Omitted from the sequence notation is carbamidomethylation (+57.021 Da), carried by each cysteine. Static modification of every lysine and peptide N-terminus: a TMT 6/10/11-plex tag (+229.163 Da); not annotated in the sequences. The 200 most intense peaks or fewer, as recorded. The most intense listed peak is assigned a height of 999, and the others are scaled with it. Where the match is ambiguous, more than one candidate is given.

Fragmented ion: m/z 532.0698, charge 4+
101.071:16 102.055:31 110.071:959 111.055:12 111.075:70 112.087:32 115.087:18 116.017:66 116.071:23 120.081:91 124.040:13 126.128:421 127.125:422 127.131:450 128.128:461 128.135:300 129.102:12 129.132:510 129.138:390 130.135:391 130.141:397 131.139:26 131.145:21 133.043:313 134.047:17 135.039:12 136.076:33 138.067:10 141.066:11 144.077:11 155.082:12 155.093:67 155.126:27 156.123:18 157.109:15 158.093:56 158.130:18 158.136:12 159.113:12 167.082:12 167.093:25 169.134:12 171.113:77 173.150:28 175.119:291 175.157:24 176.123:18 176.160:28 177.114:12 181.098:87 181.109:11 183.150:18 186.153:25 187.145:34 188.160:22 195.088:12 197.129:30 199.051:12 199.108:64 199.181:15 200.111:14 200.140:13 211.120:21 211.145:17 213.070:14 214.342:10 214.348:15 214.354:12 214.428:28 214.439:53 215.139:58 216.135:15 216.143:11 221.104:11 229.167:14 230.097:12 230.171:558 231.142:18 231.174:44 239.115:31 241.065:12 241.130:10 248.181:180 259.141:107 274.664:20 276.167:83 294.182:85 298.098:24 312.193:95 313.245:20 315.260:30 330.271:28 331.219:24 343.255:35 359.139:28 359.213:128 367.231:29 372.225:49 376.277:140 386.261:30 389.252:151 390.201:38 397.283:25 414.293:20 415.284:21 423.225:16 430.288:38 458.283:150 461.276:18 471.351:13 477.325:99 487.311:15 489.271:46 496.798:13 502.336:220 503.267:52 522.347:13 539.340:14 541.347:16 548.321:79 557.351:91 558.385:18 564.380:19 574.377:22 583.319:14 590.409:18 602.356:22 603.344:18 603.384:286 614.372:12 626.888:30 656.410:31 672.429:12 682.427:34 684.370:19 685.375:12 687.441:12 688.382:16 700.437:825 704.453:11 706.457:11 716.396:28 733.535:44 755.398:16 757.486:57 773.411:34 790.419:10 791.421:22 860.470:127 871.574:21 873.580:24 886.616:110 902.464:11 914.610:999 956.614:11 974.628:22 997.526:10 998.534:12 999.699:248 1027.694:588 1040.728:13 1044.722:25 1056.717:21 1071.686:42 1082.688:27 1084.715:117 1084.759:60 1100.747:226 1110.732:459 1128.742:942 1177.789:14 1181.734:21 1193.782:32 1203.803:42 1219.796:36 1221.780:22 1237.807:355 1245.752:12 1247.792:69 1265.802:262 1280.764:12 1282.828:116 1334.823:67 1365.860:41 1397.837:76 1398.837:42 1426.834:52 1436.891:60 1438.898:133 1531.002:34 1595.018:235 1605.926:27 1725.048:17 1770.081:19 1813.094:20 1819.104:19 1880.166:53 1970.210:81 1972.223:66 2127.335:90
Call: EVVKITHCPTLLTR (confidence 99%)
Chemical formula: C89[13C]8H167N23[15N]2O25S
Calculated mass: 2124.2495 Da
Precursor error: +0.3 ppm
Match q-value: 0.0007
From protein: Structural maintenance of chromosomes flexible hinge domain-containing protein 1 (SMCHD1, A6NHR9)
Observed mass: 2124.250 Da
Residues whose order the peaks leave open: none
Peak identities: 102.055 (immonium E); 110.071 (immonium H); 111.075 (immonium H isotope); 112.087 (immonium R-NH3); 126.128 (reporter ion); 127.125 (reporter ion); 127.131 (reporter ion); 128.128 (reporter ion); 128.135 (reporter ion); 129.132 (reporter ion); 129.138 (reporter ion); 130.135 (reporter ion); 130.141 (reporter ion); 131.139 (reporter ion); 131.145 (reporter ion); 133.043 (immonium C(cam)); 134.047 (immonium C(cam) isotope); 157.109 (y1-H2O); 158.093 (y1-NH3); 171.113 (int(PT-CO)); 175.119 (y1); 176.123 (y1 isotope); 181.098 (int(PT-H2O)); 187.145 (int(IT-CO)); 197.129 (int(IT-H2O)); 199.108 (int(PT)); 200.111 (int(PT) isotope); 211.120 (int(TH-CO)); 215.139 (int(IT)); 216.143 (int(IT) isotope); 221.104 (int(TH-H2O)); 230.171 (cleaved tag); 231.174 (cleaved tag isotope); 239.115 (int(TH)); 259.141 (y2-NH3); 276.167 (y2); 294.182 (int(PTL-H2O)); 298.098 (int(HC)); 312.193 (int(PTL)); 331.219 (a1); 359.139 (int(CPT)); 359.213 (b1); 372.225 (y3-NH3); 389.252 (y3); 430.288 (a2); 458.283 (b2); 471.351 (int(KI)); 502.336 (y4); 539.340 (b3-H2O); 557.351 (b3); 603.384 (y5); 682.427 (y6-H2O); 700.437 (y6); 860.470 (y7); 886.616 (a4); 914.610 (b4); 997.526 (y8); 998.534 (y8 isotope); 999.699 (a5); 1027.694 (b5); 1100.747 (a6); 1110.732 (b6-H2O); 1128.742 (b6); 1237.807 (a7); 1247.792 (b7-H2O); 1265.802 (b7); 1605.926 (b10-H2O)

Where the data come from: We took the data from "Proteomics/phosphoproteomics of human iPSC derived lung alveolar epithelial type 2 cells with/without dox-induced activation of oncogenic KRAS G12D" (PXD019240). The sample was sourced from Homo sapiens. Conditions of this sample: strain: iPSC line with NKX2-1 GFP and SFTPC tdTomato reporters; material: iPSC-derived alveolar epithelial type 2 cells; genotype: doxycycline-inducible KRAS G12D in AAVS1; extract: whole proteome; tmt mix: doxycycline vs vehicle. Proteins were proteolysed with trypsin. Instrument = Q Exactive HF-X. Fragments with a clear isotope pattern were recalculated as singly charged ions.